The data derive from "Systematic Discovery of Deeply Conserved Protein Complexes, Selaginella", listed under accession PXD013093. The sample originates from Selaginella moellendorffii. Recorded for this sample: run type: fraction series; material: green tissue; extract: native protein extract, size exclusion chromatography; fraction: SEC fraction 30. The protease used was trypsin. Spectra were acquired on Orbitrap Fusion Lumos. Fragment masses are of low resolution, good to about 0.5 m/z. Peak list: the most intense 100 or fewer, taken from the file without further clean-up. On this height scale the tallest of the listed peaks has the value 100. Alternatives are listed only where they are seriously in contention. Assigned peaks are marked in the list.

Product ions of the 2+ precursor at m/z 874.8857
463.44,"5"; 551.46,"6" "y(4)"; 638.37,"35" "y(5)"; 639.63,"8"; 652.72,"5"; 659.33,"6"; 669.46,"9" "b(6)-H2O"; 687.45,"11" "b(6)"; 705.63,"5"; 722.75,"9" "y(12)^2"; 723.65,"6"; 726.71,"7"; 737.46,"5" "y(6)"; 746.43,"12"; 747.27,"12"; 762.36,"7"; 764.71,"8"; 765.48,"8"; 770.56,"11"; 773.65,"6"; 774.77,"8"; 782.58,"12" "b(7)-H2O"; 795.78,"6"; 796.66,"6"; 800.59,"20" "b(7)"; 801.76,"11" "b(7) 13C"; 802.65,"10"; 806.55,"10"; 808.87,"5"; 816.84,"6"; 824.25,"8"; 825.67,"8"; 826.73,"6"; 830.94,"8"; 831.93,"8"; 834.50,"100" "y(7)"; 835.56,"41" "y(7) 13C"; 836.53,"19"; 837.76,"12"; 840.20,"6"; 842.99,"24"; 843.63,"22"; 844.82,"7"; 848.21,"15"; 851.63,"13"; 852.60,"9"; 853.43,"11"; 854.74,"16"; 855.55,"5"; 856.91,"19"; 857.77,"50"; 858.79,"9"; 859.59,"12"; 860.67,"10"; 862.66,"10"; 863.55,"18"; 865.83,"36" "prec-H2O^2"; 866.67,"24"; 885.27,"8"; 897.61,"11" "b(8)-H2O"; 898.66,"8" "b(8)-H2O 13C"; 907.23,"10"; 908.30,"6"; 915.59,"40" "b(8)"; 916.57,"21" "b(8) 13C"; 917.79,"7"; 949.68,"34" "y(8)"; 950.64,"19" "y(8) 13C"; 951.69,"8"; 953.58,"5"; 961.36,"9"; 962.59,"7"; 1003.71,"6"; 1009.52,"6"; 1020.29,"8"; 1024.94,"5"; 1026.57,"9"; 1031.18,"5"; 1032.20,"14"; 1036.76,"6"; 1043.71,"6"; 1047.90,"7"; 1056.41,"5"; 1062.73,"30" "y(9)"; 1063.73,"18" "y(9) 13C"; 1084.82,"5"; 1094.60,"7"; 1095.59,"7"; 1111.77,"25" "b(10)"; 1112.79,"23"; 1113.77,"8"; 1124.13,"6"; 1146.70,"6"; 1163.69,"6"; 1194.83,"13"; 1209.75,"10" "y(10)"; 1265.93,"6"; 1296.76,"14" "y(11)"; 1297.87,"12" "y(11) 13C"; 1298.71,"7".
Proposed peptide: TGFFSM[Oxidation]LDPVSM[Oxidation]NDR 0.99
Modifications: oxidation on M6 and oxidation on M12
Elemental formula: C74H113N19O26S2
Calculated mass: 1747.7546 Da
Share of listed intensity explained: 42%
Backbone bonds with an ion: 9 of 14
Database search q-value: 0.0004
From protein: 5-formyltetrahydrofolate cyclo-ligase (SELMODRAFT_88014, D8R9A9)
Position in protein: 151-165
Observed mass: 1747.757 Da
Order taken from the database: T1-F3, M12-R15